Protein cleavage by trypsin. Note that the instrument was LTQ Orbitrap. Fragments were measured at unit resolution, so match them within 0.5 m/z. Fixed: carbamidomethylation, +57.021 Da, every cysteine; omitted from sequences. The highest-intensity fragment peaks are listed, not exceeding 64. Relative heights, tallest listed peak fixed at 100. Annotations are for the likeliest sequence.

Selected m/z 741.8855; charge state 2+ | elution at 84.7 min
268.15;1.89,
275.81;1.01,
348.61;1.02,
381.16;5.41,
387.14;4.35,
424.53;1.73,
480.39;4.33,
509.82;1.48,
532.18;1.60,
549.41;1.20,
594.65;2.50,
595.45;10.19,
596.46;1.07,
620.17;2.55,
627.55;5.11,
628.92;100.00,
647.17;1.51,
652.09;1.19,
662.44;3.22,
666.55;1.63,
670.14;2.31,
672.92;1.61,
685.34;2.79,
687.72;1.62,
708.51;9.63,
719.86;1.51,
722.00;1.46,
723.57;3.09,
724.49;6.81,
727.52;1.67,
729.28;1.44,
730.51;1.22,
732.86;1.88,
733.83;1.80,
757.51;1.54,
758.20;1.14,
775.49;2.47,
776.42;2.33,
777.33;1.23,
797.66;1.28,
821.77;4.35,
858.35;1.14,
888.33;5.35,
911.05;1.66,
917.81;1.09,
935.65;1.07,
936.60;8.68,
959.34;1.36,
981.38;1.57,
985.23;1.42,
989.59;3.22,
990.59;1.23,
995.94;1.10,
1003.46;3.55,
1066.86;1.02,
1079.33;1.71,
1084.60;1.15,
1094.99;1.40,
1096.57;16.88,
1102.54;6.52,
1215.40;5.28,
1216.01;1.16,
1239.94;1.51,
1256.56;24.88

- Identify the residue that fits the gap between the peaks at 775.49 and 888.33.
  The gap amounts to 112.84; the matching residue is leucine or isoleucine (L/I) at residue mass 113.08.

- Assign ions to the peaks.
  381.16 [y3]; 480.39 [y4]; 595.45 [y5]; 708.51 [y6]; 936.60 [y8]; 1096.57 [y9]; 1256.56 [y10]; 628.92 [y10^2+]; 685.34 [y11^2+]; 387.14 [b3]; 662.44 [b5]; 775.49 [b6]; 888.33 [b7]; 1003.46 [b8]; 1102.54 [b9]; 1215.40 [b10]; 596.46 [y5 13C]

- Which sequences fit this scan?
  LICCDILDVLDK(+6) [0.99]

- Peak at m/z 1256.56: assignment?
  m/z 1256.56: y10, the last 10 residues (CCDILDVLDK), charge 1+.